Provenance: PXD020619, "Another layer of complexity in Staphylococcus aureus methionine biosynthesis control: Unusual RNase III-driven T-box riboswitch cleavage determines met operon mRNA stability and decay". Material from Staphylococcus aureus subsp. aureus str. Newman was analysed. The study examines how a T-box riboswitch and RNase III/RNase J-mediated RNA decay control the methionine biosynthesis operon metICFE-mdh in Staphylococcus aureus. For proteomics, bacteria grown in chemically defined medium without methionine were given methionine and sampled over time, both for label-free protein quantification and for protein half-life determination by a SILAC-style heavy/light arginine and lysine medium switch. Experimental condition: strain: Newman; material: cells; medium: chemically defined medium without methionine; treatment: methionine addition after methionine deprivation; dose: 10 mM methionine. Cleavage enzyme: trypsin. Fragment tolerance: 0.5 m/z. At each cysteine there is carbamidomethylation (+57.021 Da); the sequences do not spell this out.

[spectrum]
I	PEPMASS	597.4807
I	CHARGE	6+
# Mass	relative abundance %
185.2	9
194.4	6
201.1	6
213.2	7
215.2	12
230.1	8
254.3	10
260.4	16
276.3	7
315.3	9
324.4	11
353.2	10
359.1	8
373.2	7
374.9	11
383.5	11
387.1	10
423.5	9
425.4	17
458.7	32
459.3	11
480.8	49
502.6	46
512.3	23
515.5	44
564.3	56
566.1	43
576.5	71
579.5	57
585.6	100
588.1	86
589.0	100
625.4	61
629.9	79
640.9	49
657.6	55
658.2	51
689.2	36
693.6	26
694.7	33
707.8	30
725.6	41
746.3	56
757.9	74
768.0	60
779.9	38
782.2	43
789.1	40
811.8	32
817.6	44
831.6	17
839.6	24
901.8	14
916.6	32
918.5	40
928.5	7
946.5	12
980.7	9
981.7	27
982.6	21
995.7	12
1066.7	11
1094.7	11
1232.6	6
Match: MKDTQLAQITLTDDSTGAIANPIHLSTAYKHPK
Estimated probability: 0.99
Competing matches: none found
Calculated mass: 3578.8403 Da
Precursor mass error: +0.1 ppm
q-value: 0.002
Protein match: homocysteine desulfhydrase (NWMN_0351, A0A0H3KEB2)
Organism: Staphylococcus aureus
Fragment annotation: 260.4 b2, 359.1 b6++, 458.7 b8++, 515.5 b9++, 566.1 b10++, 707.8 y20+++, 746.3 y21+++, 779.9 y22+++, 789.1 y14++, 817.6 y23+++, 831.6 b15++, 916.6 b8